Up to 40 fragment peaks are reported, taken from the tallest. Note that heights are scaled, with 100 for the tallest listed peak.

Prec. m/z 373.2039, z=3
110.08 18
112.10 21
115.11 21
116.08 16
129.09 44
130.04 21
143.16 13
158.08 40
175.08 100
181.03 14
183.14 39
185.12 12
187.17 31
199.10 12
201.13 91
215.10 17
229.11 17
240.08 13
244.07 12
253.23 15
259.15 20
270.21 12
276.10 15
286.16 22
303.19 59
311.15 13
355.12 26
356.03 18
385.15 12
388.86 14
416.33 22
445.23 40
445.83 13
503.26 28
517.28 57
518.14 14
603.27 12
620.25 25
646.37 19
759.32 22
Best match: IDIRQESTR, probability 0.98
Modified residues: none
Chemical formula: C45H80N16O17
Calculated mass: 1116.5887 Da
Share of listed intensity explained: 36%
Bonds covered: 5 of 8
Neutral mass: 1116.590 Da
Annotated peaks: 158.08 is y1-NH3 | 175.08 is y1 | 201.13 is a2 | 229.11 is b2 | 259.15 is y2-NH3 | 276.10 is y2 | 311.15 is y5²⁺ | 388.86 is y6²⁺ | 445.23 is y7²⁺ | 620.25 is y5

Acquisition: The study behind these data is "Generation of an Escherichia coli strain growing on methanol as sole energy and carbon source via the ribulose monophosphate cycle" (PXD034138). The sample was taken from Escherichia coli. The study compares the proteome of an ancestral methanol-dependent Escherichia coli strain (BW25113 ΔfrmA ΔtpiA expressing mdh, hps and phi) grown on methanol plus pyruvate with that of an evolved synthetic methylotroph grown on methanol alone. Five biological replicate cultures per strain were harvested at mid-exponential phase and analysed by label-free proteomics. Sample conditions: material: cells. The peptides result from digestion with trypsin. Acquisition instrument: Orbitrap Fusion Lumos. The fragment scans are low resolution (about ±0.5 m/z).